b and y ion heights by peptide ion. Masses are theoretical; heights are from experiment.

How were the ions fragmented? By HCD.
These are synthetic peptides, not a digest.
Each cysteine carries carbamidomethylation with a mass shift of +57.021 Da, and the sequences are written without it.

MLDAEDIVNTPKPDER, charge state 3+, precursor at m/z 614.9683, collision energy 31
175.119 27 y1
245.132 34 b2
304.162 62 y2
360.159 20 b3
516.241 46 y4
528.278 11 y9^2
584.820 30 y10^2
642.333 21 y11^2
706.854 11 y12^2
741.389 78 y6
742.373 55 y13^2
799.886 100 y14^2
842.437 26 y7
856.429 38 y15^2
956.480 50 y8
1055.548 42 y9

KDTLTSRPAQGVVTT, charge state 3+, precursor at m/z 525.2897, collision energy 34
120.066 100 y1
221.113 84 y2
244.129 24 b2
280.158 1 b5^2
320.182 2 y3
345.177 10 b3
401.725 6 b7^2
450.251 1 b8^2
458.261 6 b4
476.271 1 y5
485.769 4 b9^2
508.280 1 y10^2
549.799 14 b10^2
559.309 4 b5
578.309 91 b11^2
604.330 1 y6
615.346 1 y12^2
627.844 96 b12^2
677.378 27 b13^2
727.902 3 b14^2
802.442 4 b7
970.532 3 b9
1098.590 6 b10
1155.612 9 b11
1254.680 10 b12
1353.749 1 b13

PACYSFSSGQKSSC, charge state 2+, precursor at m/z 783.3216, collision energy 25
169.097 41 b2
179.048 45 y1
266.081 27 y2
329.128 100 b3
353.113 16 y3
481.208 46 y4
492.191 36 b4
579.223 25 b5
609.266 5 y5
650.785 24 b12^2
666.288 38 y6
694.301 24 b13^2
699.277 28 y12^2
726.292 19 b6
734.795 5 y13^2
753.320 40 y7
813.324 11 b7
840.352 83 y8
900.356 7 b8
957.377 4 b9
987.420 51 y9
1074.452 85 y10
1085.436 21 b10
1213.531 16 b11
1237.515 59 y11
1300.563 10 b12
1387.595 12 b13
1397.546 48 y12
1468.583 21 y13

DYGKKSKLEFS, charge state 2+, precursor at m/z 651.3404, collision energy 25
106.050 1 y1
253.118 18 y2
279.098 5 b2
336.119 3 b3
382.161 1 y3
464.214 2 b4
483.785 4 y8^2
495.245 2 y4
512.295 28 y9^2
525.285 34 b9^2
592.309 4 b5
593.827 70 y10^2
598.819 100 b10^2
623.340 2 y5
679.341 2 b6
710.372 10 y6
807.436 5 b7
838.467 18 y7
920.520 9 b8
966.562 3 y8
1023.583 11 y9
1049.563 17 b9

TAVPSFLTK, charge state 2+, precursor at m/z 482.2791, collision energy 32
147.113 3 y1
173.092 97 b2
248.160 7 y2
272.160 8 b3
298.176 1 y5^2
346.703 28 y6^2
361.245 7 y3
369.213 1 b4
396.237 4 y7^2
508.313 7 y4
595.345 9 y5
692.398 100 y6
716.398 1 b7
791.466 17 y7
862.503 2 y8

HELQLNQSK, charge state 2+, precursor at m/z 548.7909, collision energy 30
147.113 47 y1
234.145 40 y2
267.109 100 b2
368.193 10 b6^2
380.193 17 b3
432.222 8 b7^2
475.738 10 b8^2
476.246 18 y4
508.251 46 b4
589.330 20 y5
621.336 19 b5
717.389 21 y6
735.378 17 b6
830.473 76 y7
863.437 15 b7
959.516 51 y8

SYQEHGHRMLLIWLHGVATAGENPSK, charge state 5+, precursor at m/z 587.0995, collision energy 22
147.113 9 y1
166.102 4 y3^2
223.124 4 y4^2
234.145 8 y2
251.103 4 b2
287.645 3 y5^2
316.156 25 y6^2
331.198 56 y3
351.674 23 y7^2
402.198 3 y8^2
445.241 61 y4
451.556 3 b11^3
489.250 3 b12^3
527.279 4 y15^3
574.283 27 y5
584.291 25 y12^2
620.288 4 b10^2
631.305 100 y6
634.658 4 b15^3
653.665 9 b16^3
676.830 16 b11^2
686.688 18 b17^3
702.342 28 y7
710.367 69 b18^3
733.372 10 b12^2
733.873 5 y14^2
744.049 58 b19^3
767.729 12 b20^3
786.736 37 b21^3
826.412 5 b13^2
829.750 19 b22^3

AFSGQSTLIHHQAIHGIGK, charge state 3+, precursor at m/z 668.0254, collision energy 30
147.113 4 y1
204.134 4 y2
219.113 20 b2
306.145 3 b3
374.240 13 y4
480.772 3 y9^2
511.299 7 y5
549.302 8 y10^2
605.844 3 y11^2
695.420 3 y7
712.910 8 y13^2
756.426 39 y14^2
848.966 35 y16^2
892.482 100 y17^2
960.537 13 y9
1097.596 13 y10

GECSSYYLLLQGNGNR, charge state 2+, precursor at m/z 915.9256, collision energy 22
175.119 7 y1
346.183 13 y3
347.102 13 b3
434.134 3 b4
460.226 13 y4
517.248 94 y5
521.166 8 b5
645.306 93 y6
684.229 18 b6
758.390 100 y7
822.894 16 y14^2
847.293 22 b7
871.474 77 y8
887.415 10 y15^2
960.377 39 b8
984.559 49 y9
1073.461 57 b9
1147.622 50 y10
1186.545 43 b10
1310.685 19 y11
1314.604 31 b11
1371.625 3 b12
1397.717 8 y12
1484.749 9 y13
1485.668 8 b13

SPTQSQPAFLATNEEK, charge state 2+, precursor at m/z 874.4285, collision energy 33
147.113 4 y1
185.092 16 b2
276.155 7 y2
286.140 8 b3
405.198 3 y3
414.198 20 b4
501.230 14 b5
519.241 12 y4
560.288 2 y10^2
620.289 22 y5
629.289 14 b6
691.326 24 y6
726.342 1 b7
782.386 1 y14^2
797.379 2 b8
804.410 16 y7
830.912 2 y15^2
944.447 3 b9
951.478 13 y8
1022.515 7 y9
1057.531 2 b10
1119.568 100 y10
1128.568 1 b11
1229.616 3 b12
1247.627 7 y11
1334.659 22 y12
1462.717 3 y13
1563.765 5 y14

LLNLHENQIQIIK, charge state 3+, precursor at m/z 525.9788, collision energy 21
147.113 2 y1
227.175 17 b2
251.173 1 y4^2
260.197 1 y2
296.184 1 b5^2
307.715 1 y5^2
341.218 1 b3
360.706 1 b6^2
371.745 1 y6^2
373.281 1 y3
417.727 1 b7^2
428.766 1 y7^2
454.302 1 b4
481.756 4 b8^2
493.287 1 y8^2
501.340 4 y4
538.298 1 b9^2
561.817 7 y9^2
591.361 1 b5
602.328 3 b10^2
614.424 4 y5
618.359 5 y10^2
658.870 2 b11^2
675.380 100 y11^2
715.412 1 b12^2
720.404 1 b6
731.922 33 y12^2
742.482 1 y6
834.447 1 b7
856.525 1 y7
962.505 1 b8
985.568 1 y8
1075.589 1 b9
1122.627 1 y9
1203.648 1 b10
1316.732 1 b11

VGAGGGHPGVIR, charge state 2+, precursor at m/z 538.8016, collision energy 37
157.097 19 b2
175.119 13 y1
228.134 3 b3
285.156 1 b4
288.203 4 y2
339.706 6 y6^2
368.217 2 y7^2
387.271 1 y3
396.727 7 y8^2
425.238 26 y9^2
444.293 7 y4
460.757 23 y10^2
489.267 38 y11^2
536.258 9 b7
541.346 100 y5
633.310 1 b8
678.405 8 y6
690.332 2 b9
735.426 8 y7
789.400 2 b10
792.448 10 y8
849.469 29 y9
920.506 10 y10
977.528 18 y11